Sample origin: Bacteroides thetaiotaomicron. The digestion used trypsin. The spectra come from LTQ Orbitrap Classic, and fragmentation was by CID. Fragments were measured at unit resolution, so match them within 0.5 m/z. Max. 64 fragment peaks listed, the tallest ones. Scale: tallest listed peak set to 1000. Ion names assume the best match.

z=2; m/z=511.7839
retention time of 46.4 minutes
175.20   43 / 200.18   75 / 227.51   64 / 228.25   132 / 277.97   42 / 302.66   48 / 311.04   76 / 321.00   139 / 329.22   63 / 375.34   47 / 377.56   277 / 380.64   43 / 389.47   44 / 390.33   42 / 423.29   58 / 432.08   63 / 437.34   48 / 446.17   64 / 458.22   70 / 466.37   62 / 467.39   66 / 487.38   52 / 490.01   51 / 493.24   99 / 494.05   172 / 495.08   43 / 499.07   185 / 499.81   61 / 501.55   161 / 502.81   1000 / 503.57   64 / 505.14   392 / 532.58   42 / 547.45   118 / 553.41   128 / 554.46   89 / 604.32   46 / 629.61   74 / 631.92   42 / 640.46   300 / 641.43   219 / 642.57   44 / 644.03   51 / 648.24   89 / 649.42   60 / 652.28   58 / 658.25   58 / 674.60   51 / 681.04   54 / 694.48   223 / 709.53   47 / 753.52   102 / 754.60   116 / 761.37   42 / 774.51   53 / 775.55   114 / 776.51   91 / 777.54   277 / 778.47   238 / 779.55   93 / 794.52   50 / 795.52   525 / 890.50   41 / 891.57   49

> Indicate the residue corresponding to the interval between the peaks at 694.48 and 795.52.
The two peaks differ by 101.04; this matches threonine (T), residue mass 101.05.

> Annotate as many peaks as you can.
175.20 [y1+ +R], 547.45 [y5+], 694.48 [y6+ +F], 795.52 [y7+ +T], 228.25 [b2+ +NL], 329.22 [b3+ +T], 777.54 [b7+], 891.57 [y8-NH3+], 200.18 [a2+], 502.81 [precursor-H2O++]

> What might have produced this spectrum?
1. NLTFSTIAR: firm

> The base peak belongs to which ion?
That peak, m/z 502.81, is precursor-H2O++: the whole peptide after loss of water.

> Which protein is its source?
Helix-turn-helix transcriptional regulator (GAN91_28030, A0A6I0PUP9), residues 74 to 82.